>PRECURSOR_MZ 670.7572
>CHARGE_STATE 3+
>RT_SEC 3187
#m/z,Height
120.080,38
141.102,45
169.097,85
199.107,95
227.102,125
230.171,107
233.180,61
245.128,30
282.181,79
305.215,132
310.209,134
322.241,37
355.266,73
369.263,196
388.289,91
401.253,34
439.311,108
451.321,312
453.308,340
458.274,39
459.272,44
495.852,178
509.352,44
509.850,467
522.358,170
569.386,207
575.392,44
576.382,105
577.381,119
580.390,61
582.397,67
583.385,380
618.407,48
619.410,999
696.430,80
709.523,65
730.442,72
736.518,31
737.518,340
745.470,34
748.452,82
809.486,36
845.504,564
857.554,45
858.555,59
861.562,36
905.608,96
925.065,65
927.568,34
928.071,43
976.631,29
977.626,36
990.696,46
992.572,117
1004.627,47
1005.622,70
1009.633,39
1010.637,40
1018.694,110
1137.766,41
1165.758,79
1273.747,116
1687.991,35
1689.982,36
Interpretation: [TMTpro]-K[TMTpro]PALFPEPAK[TMTpro]
Confidence: firm, 99%
Chemical formula: C77[13C]21H159N15[15N]6O22
Calculated monoisotopic mass: 2009.2495 Da
Protein match: Chromosome alignment-maintaining phosphoprotein 1 (CHAMP1, Q96JM3)
Measured neutral mass: 2009.250 Da
Assignments:
- imm. F, 120.080
- internal PA-CO, 141.102
- internal PA, 169.097
- internal PE-CO, 199.107
- internal PE, 227.102
- internal FP, 245.128
- internal PAL, 282.181
- whole tag, 305.215
- y3++, 310.209
- b1++, 369.263
- y1, 451.321
- b3++, 453.308
- b4++, 509.850
- y2, 522.358
- b5++, 583.385
- y3, 619.410
- b7++, 696.430
- a1, 709.523
- y4-H2O, 730.442
- b1, 737.518
- y4, 748.452
- y5, 845.504
- b3, 905.608
- a4, 990.696
- y6, 992.572
- b4, 1018.694
- a5, 1137.766
- b5, 1165.758
- y9, 1273.747

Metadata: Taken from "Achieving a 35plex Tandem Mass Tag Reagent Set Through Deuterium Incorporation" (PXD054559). Species sampled: Homo sapiens. The sample: material: cells. Digested with trypsin. Which fragmentation method? HCD.